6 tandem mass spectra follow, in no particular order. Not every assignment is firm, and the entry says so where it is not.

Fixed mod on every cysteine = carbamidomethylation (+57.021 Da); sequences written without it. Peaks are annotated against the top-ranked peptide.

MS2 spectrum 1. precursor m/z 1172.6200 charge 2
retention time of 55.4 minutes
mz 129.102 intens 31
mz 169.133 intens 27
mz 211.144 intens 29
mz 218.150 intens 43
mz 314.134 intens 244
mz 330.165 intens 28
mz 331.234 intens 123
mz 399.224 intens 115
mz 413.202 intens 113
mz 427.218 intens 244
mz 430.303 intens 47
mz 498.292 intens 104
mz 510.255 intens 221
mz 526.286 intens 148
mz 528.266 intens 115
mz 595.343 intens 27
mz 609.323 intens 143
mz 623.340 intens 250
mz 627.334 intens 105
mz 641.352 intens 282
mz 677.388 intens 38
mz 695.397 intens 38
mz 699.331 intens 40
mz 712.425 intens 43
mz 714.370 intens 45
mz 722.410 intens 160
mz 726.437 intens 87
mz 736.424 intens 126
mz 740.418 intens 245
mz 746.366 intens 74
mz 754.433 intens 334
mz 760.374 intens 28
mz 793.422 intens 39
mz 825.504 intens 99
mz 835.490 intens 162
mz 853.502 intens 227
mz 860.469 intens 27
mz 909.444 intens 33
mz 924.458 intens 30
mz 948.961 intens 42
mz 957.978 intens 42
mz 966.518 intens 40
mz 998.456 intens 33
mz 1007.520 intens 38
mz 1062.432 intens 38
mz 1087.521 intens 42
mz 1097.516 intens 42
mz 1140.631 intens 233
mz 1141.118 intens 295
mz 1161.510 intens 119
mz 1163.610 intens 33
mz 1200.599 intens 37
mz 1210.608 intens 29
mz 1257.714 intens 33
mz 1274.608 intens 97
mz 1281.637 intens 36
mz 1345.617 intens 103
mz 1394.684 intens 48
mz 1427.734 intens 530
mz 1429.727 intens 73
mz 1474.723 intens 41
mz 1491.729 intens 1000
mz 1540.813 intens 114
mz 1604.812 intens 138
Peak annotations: 218.150 -> y2; 331.234 -> y3; 430.303 -> y4; 793.422 -> y7; 924.458 -> y8; 1087.521 -> y9; 1200.599 -> y10; 1394.684 -> y12; 1491.729 -> y13; 746.366 -> y13^2; 1604.812 -> y14; 966.518 -> y17^2; 413.202 -> b4; 526.286 -> b5; 627.334 -> b6; 740.418 -> b7; 853.502 -> b8; 1257.714 -> b12; 957.978 -> b17^2; 129.102 -> y1-18; 1427.734 -> y13-64; 1474.723 -> y13-17; 714.370 -> y13-64^2; 1540.813 -> y14-64; 609.323 -> b6-18; 722.410 -> b7-18; 835.490 -> b8-18; 948.961 -> b17-18^2; 169.133 -> a2; 498.292 -> a5; 712.425 -> a7; 825.504 -> a8; 1163.610 -> precursor-18^2; 211.144 -> int. LP; 314.134 -> int. PTD; 330.165 -> int. TDL; 427.218 -> int. PTDL; 528.266 -> int. PTDLT; 641.352 -> int. PTDLTL; 699.331 -> int. PGHLYM
Top hit: VPTDLTLLPGHLYMM(ox)SEVLAK
Reliability: 75%
Next best: VPTDLTLLPGHLYM(ox)MSEVLAK (confidence 25%)
The site of the modification is ambiguous.

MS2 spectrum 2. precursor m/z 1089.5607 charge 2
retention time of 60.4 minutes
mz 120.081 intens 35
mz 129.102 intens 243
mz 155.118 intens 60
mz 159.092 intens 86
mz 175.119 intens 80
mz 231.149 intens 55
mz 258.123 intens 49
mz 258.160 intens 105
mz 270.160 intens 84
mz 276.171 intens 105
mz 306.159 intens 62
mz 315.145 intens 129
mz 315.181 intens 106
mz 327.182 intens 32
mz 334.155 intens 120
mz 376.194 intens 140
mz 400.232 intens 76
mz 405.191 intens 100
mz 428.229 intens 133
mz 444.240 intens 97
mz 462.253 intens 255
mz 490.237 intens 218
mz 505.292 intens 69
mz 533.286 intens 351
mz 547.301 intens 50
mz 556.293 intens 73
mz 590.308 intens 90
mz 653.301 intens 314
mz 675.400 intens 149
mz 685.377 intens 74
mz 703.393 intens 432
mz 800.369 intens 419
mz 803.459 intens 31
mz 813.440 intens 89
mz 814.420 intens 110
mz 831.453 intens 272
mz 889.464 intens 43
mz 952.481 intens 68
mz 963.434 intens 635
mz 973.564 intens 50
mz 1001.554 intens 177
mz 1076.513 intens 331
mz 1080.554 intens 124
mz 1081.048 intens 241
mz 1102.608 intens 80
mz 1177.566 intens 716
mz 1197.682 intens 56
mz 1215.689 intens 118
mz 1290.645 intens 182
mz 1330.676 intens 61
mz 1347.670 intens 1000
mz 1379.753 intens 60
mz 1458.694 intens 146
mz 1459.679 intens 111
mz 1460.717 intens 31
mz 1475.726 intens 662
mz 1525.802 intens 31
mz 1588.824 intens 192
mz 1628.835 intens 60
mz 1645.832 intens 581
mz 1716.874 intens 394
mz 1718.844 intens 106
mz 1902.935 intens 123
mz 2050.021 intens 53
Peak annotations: 175.119 -> y1; 376.194 -> y3; 490.237 -> y4; 653.301 -> y5; 800.369 -> y6; 963.434 -> y7; 1076.513 -> y8; 1177.566 -> y9; 1290.645 -> y10; 1347.670 -> y11; 1475.726 -> y12; 1588.824 -> y13; 1645.832 -> y14; 1716.874 -> y15; 1902.935 -> y16; 2050.021 -> y17; 276.171 -> b2; 462.253 -> b3; 533.286 -> b4; 590.308 -> b5; 703.393 -> b6; 831.453 -> b7; 1001.554 -> b9; 1102.608 -> b10; 1215.689 -> b11; 1458.694 -> y12-17; 258.160 -> b2-18; 444.240 -> b3-18; 685.377 -> b6-18; 813.440 -> b7-18; 814.420 -> b7-17; 1197.682 -> b11-18; 505.292 -> a4; 675.400 -> a6; 803.459 -> a7; 973.564 -> a9; 1080.554 -> precursor-18^2; 1081.048 -> precursor-17^2; 258.123 -> int. WA; 306.159 -> int. FW-28; 315.145 -> int. WAG; 334.155 -> int. FW; 405.191 -> int. FWA; 428.229 -> int. WAGL; 120.081 -> imm(F); 159.092 -> imm(W)
Top hit: KFWAGLQGLTIYFYNSNR
Reliability: 99%
Next best: none
PTMs: none | Matched intensity: 88% | Order not shown by the fragments: S16-N17

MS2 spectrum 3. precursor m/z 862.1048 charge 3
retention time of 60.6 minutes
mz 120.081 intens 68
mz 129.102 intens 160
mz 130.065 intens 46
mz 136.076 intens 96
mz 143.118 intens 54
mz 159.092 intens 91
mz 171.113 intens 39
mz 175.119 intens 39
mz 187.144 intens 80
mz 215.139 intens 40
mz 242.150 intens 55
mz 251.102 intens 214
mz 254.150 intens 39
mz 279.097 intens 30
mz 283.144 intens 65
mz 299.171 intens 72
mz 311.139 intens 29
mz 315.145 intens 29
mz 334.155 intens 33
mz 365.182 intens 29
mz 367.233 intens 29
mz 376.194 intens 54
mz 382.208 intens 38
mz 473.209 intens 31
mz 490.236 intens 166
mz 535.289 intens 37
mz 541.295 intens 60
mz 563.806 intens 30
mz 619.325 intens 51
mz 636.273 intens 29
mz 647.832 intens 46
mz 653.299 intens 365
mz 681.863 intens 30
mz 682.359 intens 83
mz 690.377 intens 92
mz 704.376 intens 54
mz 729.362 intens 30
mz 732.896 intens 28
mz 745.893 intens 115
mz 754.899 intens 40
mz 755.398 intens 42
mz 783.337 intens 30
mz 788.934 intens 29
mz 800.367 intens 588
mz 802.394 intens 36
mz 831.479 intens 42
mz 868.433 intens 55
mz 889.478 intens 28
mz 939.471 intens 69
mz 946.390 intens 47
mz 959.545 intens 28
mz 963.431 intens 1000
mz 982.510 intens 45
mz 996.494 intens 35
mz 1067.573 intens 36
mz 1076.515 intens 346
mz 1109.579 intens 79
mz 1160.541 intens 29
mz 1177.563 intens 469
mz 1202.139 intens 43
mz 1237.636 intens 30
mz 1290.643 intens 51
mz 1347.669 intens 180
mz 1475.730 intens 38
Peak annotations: 175.119 -> y1; 376.194 -> y3; 490.236 -> y4; 653.299 -> y5; 800.367 -> y6; 963.431 -> y7; 1076.515 -> y8; 1177.563 -> y9; 1290.643 -> y10; 1347.669 -> y11; 1475.730 -> y12; 279.097 -> b2; 535.289 -> b4; 682.359 -> b5; 868.433 -> b6; 939.471 -> b7; 996.494 -> b8; 1109.579 -> b9; 1237.636 -> b10; 619.325 -> b10^2; 647.832 -> b11^2; 704.376 -> b12^2; 754.899 -> b13^2; 473.209 -> y4-17; 636.273 -> y5-17; 783.337 -> y6-17; 1160.541 -> y9-17; 729.362 -> y12-18^2; 745.893 -> b13-18^2; 251.102 -> a2; 143.118 -> int. GL-28; 171.113 -> int. GL; 187.144 -> int. LT-28; 215.139 -> int. LT; 242.150 -> int. LQ; 283.144 -> int. YF-28; 299.171 -> int. GLQ; 311.139 -> int. YF; 315.145 -> int. WAG; 334.155 -> int. FW; 120.081 -> imm(F); 136.076 -> imm(Y); 159.092 -> imm(W); 755.398 -> b13^2 M+1
Top hit: DYKKFWAGLQGLTIYFYNSNR
Reliability: 99%
Next best: none
PTMs: none | Matched intensity: 85% | Order not shown by the fragments: D1-Y2, S19-N20

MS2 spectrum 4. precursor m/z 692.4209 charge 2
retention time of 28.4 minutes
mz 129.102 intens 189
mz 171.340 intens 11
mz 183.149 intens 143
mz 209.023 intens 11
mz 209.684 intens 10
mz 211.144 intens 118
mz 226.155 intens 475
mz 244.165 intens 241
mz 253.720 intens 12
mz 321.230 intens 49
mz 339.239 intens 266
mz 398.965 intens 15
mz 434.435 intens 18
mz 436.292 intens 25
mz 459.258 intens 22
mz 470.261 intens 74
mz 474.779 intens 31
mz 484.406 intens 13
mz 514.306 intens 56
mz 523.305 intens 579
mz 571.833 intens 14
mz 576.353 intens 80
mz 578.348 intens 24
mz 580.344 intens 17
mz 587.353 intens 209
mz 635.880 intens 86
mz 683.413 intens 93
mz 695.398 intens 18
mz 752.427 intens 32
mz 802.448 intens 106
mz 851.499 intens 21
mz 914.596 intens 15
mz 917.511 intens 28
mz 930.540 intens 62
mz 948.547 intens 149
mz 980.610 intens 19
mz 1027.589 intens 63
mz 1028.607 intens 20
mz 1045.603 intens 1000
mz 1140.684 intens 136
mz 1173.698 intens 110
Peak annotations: 244.165 -> y2; 470.261 -> y4; 752.427 -> y7; 851.499 -> y8; 948.547 -> y9; 474.779 -> y9^2; 1045.603 -> y10; 523.305 -> y10^2; 1173.698 -> y11; 587.353 -> y11^2; 635.880 -> y12^2; 211.144 -> b2; 339.239 -> b3; 436.292 -> b4; 1140.684 -> b11; 129.102 -> y1-18; 226.155 -> y2-18; 580.344 -> y5-18; 930.540 -> y9-18; 1027.589 -> y10-18; 514.306 -> y10-18^2; 578.348 -> y11-18^2; 321.230 -> b3-18; 183.149 -> a2; 683.413 -> precursor-18^2; 576.353 -> int. PKPPVG
Top hit: LPKPPVGPKPEPK
Reliability: 99%
Next best: none
PTMs: none | Matched intensity: 93% | Order not shown by the fragments: G7-K9, P10-E11, P12-K13

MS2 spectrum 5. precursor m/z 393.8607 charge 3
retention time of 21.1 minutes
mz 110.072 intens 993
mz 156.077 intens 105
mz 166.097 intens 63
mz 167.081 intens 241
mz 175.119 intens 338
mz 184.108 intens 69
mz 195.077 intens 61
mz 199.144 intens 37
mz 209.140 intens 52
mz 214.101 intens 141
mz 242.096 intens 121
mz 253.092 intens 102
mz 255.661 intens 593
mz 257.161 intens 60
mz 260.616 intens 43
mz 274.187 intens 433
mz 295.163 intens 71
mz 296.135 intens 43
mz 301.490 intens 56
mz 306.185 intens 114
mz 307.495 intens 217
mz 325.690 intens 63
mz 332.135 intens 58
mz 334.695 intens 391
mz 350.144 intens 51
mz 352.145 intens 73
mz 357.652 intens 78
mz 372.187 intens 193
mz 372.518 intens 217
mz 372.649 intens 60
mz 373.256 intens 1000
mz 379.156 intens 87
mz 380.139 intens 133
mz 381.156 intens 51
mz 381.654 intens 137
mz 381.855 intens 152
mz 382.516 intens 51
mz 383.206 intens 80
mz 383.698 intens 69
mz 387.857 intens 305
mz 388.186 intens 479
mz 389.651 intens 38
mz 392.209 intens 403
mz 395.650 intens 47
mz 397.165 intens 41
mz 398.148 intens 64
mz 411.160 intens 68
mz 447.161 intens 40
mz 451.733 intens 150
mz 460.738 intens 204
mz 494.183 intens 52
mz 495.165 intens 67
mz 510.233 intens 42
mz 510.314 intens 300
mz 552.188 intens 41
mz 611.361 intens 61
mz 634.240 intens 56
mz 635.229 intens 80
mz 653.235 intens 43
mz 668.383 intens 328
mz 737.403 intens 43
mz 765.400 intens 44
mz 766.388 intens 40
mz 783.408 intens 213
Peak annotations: 175.119 -> y1; 274.187 -> y2; 373.256 -> y3; 510.314 -> y4; 255.661 -> y4^2; 611.361 -> y5; 306.185 -> y5^2; 668.383 -> y6; 334.695 -> y6^2; 783.408 -> y7; 392.209 -> y7^2; 460.738 -> y8^2; 307.495 -> y8^3; 397.165 -> b3; 257.161 -> y2-17; 325.690 -> y6-18^2; 765.400 -> y7-18; 766.388 -> y7-17; 383.206 -> y7-18^2; 383.698 -> y7-17^2; 451.733 -> y8-18^2; 242.096 -> b2-18; 379.156 -> b3-18; 380.139 -> b3-17; 494.183 -> b4-18; 495.165 -> b4-17; 552.188 -> b5-17; 653.235 -> b6-17; 395.650 -> b7-17^2; 387.857 -> precursor-18^3; 388.186 -> precursor-17^3; 199.144 -> int. VV; 253.092 -> int. HN(deam); 296.135 -> int. GTH; 411.160 -> int. HN(deam)GT; 110.072 -> imm(H)
Top hit: QMHN(deam)GTHVVR
Reliability: 99%
Next best: none
PTMs: deamidation on N4 | Matched intensity: 76% | Order not shown by the fragments: Q1-M2

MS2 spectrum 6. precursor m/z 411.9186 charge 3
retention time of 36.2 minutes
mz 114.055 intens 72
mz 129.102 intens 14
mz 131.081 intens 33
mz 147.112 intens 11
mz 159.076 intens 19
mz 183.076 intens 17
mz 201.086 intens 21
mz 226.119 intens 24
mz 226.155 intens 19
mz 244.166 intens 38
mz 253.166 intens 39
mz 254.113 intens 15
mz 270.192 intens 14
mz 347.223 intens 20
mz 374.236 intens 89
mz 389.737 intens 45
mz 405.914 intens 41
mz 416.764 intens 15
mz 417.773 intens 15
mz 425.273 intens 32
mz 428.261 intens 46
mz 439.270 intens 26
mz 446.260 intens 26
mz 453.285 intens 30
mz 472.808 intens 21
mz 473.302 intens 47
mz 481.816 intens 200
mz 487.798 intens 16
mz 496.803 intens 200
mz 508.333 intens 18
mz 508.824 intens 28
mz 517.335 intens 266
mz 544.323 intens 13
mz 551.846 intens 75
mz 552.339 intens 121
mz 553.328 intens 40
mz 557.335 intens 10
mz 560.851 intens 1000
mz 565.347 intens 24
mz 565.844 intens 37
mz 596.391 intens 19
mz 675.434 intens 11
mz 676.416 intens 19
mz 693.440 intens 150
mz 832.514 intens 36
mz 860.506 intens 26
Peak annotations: 147.112 -> y1; 244.166 -> y2; 596.391 -> y5; 693.440 -> y6; 347.223 -> y6^2; 425.273 -> y7^2; 481.816 -> y8^2; 517.335 -> y9^2; 560.851 -> y10^2; 374.236 -> y10^3; 114.055 -> b1; 201.086 -> b2; 446.260 -> b8^2; 544.323 -> b10^2; 129.102 -> y1-18; 226.155 -> y2-18; 676.416 -> y6-17; 832.514 -> y7-17; 416.764 -> y7-17^2; 473.302 -> y8-17^2; 508.824 -> y9-17^2; 551.846 -> y10-18^2; 552.339 -> y10-17^2; 183.076 -> b2-18; 254.113 -> b3-18; 405.914 -> precursor-18^3; 131.081 -> int. SA-28; 159.076 -> int. SA; 270.192 -> int. LR; 428.261 -> int. SALR
Top hit: (ac)-ASALRPPRVPK
Reliability: 99%
Next best: none
PTMs: acetylation on the N-terminus | Matched intensity: 81% | Order not shown by the fragments: P7-R8

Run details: The specimen is from Homo sapiens. enzyme=trypsin. Fragmentation was carried out by HCD.